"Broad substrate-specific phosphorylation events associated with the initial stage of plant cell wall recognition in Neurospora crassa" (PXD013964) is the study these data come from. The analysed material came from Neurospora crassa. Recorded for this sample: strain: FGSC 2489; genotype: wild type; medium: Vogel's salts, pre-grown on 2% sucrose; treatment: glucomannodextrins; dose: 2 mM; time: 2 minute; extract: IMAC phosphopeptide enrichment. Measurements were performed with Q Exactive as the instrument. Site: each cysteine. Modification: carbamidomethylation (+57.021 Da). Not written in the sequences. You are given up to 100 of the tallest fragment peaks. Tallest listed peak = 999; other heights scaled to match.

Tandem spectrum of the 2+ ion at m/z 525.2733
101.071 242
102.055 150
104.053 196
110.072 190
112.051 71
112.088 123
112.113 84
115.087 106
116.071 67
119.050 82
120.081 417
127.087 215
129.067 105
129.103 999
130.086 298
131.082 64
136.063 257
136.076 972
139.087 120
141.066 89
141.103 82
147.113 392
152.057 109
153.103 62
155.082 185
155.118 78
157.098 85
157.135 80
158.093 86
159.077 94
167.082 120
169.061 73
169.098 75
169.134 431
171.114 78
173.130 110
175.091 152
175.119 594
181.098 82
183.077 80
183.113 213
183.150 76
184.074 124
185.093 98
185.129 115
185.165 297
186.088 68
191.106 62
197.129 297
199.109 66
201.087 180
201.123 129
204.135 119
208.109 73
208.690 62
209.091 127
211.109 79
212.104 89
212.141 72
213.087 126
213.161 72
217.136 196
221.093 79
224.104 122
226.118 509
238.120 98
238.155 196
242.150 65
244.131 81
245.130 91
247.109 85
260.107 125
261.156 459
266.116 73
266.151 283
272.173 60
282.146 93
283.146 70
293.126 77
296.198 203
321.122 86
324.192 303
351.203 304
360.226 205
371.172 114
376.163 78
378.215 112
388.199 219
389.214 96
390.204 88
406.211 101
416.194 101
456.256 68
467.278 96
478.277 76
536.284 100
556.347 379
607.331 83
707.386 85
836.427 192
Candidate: none found